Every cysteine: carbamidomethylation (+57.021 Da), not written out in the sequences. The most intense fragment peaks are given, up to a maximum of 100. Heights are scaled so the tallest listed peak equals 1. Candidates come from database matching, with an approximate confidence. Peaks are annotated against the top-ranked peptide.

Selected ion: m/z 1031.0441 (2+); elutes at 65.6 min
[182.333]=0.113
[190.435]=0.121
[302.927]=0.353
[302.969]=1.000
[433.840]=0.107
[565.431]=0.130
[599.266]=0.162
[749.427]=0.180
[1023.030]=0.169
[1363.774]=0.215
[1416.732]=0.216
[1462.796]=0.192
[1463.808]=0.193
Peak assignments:
mz,ion
599.27,b5
749.43,y7
1363.77,y12
1462.80,y13
1463.81,y13 iso1
Best candidate: TICSHVQNMIKGVTLGFR
Posterior probability: 60%
Could also be: none of these - 40%
Neutral mass: 2060.074 Da

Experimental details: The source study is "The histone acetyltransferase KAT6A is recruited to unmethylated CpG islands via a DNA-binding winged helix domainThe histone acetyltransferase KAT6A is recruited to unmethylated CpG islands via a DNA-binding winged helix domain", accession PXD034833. Taxonomy: Homo sapiens. Affinity purification–mass spectrometry to identify interaction partners of the histone acetyltransferase KAT6A. FLAG-HA-tagged wild-type KAT6A, a winged helix WH1 KQ-AA DNA-binding mutant and a FLAG-HA-GFP control were stably expressed in HEK293 cells and immunoprecipitated, in biological triplicates. Sample conditions: strain: HEK293; material: cells; extract: FLAG immunoprecipitation. enzyme=trypsin. Mass spectrometer Q Exactive HF, fragmentation HCD.